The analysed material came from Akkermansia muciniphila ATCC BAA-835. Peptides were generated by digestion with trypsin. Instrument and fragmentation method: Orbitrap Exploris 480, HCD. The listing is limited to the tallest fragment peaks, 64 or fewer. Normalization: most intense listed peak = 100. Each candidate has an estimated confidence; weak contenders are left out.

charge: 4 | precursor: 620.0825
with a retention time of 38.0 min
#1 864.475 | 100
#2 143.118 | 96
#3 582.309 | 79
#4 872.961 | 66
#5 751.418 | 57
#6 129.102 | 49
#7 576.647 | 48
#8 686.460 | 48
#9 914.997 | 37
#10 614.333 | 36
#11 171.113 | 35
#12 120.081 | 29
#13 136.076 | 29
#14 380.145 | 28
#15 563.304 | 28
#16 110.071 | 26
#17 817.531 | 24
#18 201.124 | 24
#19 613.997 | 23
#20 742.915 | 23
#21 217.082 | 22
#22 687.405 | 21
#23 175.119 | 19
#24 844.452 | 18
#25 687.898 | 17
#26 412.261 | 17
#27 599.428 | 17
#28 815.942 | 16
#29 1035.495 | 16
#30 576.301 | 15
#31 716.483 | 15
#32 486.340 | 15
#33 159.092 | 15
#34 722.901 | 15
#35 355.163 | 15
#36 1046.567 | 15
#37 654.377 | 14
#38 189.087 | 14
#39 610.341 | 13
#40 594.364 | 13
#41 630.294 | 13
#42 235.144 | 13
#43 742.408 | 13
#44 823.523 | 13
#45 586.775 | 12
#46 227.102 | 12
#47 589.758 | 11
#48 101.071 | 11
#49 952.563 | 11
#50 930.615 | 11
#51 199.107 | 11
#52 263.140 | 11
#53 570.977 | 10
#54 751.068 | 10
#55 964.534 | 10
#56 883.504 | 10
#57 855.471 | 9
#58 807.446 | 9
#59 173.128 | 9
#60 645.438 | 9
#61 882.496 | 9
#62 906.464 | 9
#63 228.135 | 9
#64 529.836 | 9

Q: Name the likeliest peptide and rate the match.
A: {"GISEYVTPEQWEQLTATLRKK": 0.99}

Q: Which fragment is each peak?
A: immonium Q at 101.07 | y1-18 at 129.10 | immonium Y at 136.08 | a2 at 143.12 | immonium W at 159.09 | b2 at 171.11 | IS-28 internal at 173.13 | SE-28 internal at 189.09 | TP internal at 199.11 | IS internal at 201.12 | SE internal at 217.08 | PE internal at 227.10 | YV-28 internal at 235.14 | YV internal at 263.14 | PEQ internal at 355.16 | SEY internal at 380.15 | y9^2 at 529.84 | y14^3 at 576.65 | y10^2 at 594.36 | y15^3 at 610.34 | y5 at 645.44 | y11^2 at 687.41 | y6 at 716.48 | y12-18^2 at 742.41 | y12-17^2 at 742.92 | y12^2 at 751.42 | y20^3 at 807.45 | y13^2 at 815.94 | y7 at 817.53 | y14-18^2 at 855.47 | y14^2 at 864.48 | y15^2 at 915.00 | y8 at 930.62 | y16^2 at 964.53

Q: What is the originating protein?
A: Sel1 domain protein repeat-containing protein (Amuc_2163, B2UPU2), residues 481 to 501.

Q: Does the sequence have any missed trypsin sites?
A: The missed-cleavage count is 2, with no cut after R19 and K20.

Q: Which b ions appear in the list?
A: b2.

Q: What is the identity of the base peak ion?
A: m/z 864.475 = y14^2; the last 14 residues (PEQWEQLTATLRKK), charge 2+.